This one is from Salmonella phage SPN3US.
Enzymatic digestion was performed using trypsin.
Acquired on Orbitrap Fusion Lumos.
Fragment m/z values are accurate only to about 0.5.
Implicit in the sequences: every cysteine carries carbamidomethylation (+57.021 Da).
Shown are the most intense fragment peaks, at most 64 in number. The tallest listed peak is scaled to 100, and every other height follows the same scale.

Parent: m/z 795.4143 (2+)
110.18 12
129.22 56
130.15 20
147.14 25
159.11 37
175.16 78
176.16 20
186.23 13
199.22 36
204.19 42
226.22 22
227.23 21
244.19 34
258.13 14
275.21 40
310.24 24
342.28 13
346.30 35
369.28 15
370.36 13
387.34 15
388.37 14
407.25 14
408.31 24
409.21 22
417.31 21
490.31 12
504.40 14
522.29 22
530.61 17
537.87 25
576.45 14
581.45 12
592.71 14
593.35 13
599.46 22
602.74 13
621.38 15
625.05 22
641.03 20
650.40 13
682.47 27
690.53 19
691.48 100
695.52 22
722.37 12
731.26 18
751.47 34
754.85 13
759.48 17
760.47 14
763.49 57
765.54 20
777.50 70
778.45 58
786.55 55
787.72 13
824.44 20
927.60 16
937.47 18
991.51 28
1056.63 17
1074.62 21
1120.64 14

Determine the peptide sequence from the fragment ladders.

The neutral mass calculated from the precursor m/z 795.4143 and charge 2+ is 1588.814 Da.

y-ion series, C-terminus onward, starting at 19.018 (water plus a proton):
y1 147.14: +128.12 = K/Q
y2 204.19: +57.05 = G
y3 275.21: +71.02 = A
y4 346.30: +71.09 = A
y5 417.31: +71.01 = A
y(n) 991.51: +574.20 = an unread stretch
y(n) 1120.64: +129.13 = E
MH+ - last y ion: 469.18 = an unread stretch

b series, N-terminal end first, starting from the mass of a proton (1.007):
b2 227.23: +226.22 = a gap consistent with E + P, or L/I + L/I
b3 342.28: +115.05 = D
b5 599.46: +257.18 = a gap consistent with A + W, or C(+57.02) + P, or E + K/Q, or R + T

Across the two ladders, b 342.28 to the complement of y 1120.64: 127.91 = K/Q

Together the steps give {226.22}D(K/Q)E{574.20}AAAG(K/Q), with each open stretch written as its mass.

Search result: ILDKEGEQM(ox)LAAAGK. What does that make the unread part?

226.22 = IL (calculated 226.168)
574.20 = GEQM(ox)L (calculated 574.242)
Whole peptide: calculated 1588.813 Da, measured 1588.814.

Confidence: 0.99
Annotated peaks: y1-18 129.22 | y1 147.14 | y2-18 186.23 | a2 199.22 | y2 204.19 | b2 227.23 | y3 275.21 | b3 342.28 | y4 346.30 | y5 417.31 | b5-18 581.45 | b5 599.46 | y12^2 625.05 | y13^2 682.47 | parent-18^2 786.55 | y10 991.51 | y11 1120.64